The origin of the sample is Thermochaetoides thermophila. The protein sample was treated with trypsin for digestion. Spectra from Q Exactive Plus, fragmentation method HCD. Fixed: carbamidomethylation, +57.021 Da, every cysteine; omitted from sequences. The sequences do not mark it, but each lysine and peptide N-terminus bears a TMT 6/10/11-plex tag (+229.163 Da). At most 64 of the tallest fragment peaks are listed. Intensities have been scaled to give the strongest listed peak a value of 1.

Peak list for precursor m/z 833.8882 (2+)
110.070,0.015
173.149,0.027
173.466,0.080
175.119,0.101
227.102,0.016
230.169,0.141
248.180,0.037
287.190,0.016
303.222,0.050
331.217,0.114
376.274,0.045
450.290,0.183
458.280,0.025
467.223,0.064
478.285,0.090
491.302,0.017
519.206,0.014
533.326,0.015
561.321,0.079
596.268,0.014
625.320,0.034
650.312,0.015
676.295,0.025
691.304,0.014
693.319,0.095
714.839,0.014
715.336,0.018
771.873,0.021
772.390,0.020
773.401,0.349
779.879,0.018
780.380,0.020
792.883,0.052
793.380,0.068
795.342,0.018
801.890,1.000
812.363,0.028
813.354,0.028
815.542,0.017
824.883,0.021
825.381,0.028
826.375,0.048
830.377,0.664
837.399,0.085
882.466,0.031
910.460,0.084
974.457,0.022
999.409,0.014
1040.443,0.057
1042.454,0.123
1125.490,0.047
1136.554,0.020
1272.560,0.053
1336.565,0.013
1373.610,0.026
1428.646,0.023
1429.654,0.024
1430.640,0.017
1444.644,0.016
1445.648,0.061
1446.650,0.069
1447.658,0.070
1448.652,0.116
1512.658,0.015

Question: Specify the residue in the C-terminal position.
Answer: Arginine, R.

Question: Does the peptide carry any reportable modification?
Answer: Yes. On the peptide: oxidation on M3.

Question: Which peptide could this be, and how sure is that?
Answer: TFM(+15.99)PDHPEYER
Match probability: 0.99

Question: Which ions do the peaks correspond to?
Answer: 175.119: y1, 467.223: y3, 596.268: y4, 693.319: y5, 830.377: y6, 1042.454: y8, 1336.565: y10, 331.217: b1, 478.285: b2, 625.320: b3, 837.399: b5, 974.457: b6, 676.295: y5-NH3, 812.363: y6-H2O, 813.354: y6-NH3, 1125.490: y9-CH4SO, 1272.560: y10-CH4SO, 561.321: b3-CH4SO, 773.401: b5-CH4SO, 910.460: b6-CH4SO, 1136.554: b8-CH4SO, 303.222: a1, 450.290: a2, 801.890: prec-CH4SO(2+), 824.883: prec-H2O(2+), 825.381: prec-NH3(2+), 519.206: internal PEYE, 110.070: immonium H, 230.169: whole tag

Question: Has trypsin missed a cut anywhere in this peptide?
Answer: None present.

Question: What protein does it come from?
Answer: 60S acidic ribosomal protein P0 (CTHT_0067070, G0SGP3, Chaetomium thermophilum), residues 65 to 75.

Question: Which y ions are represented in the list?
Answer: y1, y3, y4, y5, y6, y8 and y10.

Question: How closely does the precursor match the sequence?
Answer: -2.5 ppm, based on a calculated m/z of 833.8903.